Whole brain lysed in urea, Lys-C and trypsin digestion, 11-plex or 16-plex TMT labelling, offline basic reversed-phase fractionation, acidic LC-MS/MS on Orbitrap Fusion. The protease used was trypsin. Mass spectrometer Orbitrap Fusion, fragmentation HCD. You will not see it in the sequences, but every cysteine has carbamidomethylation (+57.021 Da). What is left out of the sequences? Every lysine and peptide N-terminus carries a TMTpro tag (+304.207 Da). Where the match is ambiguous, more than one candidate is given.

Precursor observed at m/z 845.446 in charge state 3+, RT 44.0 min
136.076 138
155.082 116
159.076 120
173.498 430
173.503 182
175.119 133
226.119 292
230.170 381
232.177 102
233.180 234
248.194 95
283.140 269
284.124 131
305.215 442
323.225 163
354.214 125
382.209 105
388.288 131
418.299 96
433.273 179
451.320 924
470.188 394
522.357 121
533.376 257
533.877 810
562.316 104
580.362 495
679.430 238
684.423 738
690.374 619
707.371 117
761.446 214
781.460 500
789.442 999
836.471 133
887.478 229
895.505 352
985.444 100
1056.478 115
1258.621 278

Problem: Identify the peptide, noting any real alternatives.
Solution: QEQVPGEADPQGVSEVEK
Match confidence: almost certain, 99%

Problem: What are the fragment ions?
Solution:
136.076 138 ?
155.082 116 ?
159.076 120 ?
173.498 430 ?
173.503 182 ?
175.119 133 ?
226.119 292 ?
230.170 381 ?
232.177 102 ?
233.180 234 ?
248.194 95 ?
283.140 269 internal PQG
284.124 131 internal PGE
305.215 442 intact tag
323.225 163 ?
354.214 125 ?
382.209 105 internal QVPG
388.288 131 ?
418.299 96 ?
433.273 179 b1
451.320 924 y1
470.188 394 internal PGEAD
522.357 121 ?
533.376 257 ?
533.877 810 ?
562.316 104 b2
580.362 495 y2
679.430 238 y3
684.423 738 ?
690.374 619 b3
707.371 117 ?
761.446 214 a4
781.460 500 ?
789.442 999 b4
836.471 133 ?
887.478 229 ?
895.505 352 y5
985.444 100 ?
1056.478 115 ?
1258.621 278 b9

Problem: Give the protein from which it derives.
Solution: Opioid growth factor receptor (Ogfr, Q9QXY4), residues 375 to 392.

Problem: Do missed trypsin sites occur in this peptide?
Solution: There are none.

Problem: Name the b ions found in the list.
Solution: b1, b2, b3, b4 and b9.